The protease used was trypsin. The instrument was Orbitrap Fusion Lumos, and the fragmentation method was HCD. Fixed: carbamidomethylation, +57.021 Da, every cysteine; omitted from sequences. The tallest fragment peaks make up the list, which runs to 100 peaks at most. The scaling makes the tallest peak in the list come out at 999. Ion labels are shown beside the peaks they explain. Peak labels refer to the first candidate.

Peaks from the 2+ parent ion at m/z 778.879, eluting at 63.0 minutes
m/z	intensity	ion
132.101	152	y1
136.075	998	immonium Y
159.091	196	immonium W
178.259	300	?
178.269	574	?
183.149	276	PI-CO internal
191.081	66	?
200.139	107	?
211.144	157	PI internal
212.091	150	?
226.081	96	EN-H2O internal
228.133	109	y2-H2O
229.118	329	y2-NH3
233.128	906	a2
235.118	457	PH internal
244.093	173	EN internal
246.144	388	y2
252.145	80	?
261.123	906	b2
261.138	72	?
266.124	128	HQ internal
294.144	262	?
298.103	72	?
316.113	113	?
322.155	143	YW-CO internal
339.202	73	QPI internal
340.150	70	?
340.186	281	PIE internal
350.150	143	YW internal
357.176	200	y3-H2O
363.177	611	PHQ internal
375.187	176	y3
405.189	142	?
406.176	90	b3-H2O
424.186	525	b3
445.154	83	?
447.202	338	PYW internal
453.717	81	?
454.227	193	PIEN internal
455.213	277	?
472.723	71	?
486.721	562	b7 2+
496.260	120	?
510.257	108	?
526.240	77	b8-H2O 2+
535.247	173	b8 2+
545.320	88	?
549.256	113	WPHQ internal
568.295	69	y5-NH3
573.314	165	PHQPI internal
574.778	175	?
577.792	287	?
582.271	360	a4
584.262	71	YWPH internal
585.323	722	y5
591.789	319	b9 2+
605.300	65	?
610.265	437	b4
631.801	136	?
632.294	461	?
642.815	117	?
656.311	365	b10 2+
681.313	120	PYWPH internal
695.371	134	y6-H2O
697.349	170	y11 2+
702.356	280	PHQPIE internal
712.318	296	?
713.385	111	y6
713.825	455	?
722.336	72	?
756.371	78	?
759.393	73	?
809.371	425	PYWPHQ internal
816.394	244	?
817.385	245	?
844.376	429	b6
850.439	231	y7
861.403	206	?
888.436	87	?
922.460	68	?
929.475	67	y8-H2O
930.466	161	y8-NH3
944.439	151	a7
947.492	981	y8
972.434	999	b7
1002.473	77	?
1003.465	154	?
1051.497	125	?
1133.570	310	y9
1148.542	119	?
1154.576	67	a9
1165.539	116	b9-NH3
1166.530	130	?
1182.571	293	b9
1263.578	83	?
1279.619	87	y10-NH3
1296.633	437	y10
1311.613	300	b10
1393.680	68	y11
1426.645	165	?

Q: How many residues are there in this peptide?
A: 12 residues in total.

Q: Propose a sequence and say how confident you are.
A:
  YPYWPHQPIENL (99%)

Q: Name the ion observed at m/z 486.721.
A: m/z 486.721 is assigned as b7 2+, that is, the first 7 residues (YPYWPHQ), charge 2+.

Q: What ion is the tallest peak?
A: The peak at m/z 972.434 is assigned to b7, which represents the first 7 residues (YPYWPHQ), charge 1+.

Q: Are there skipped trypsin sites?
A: None were missed.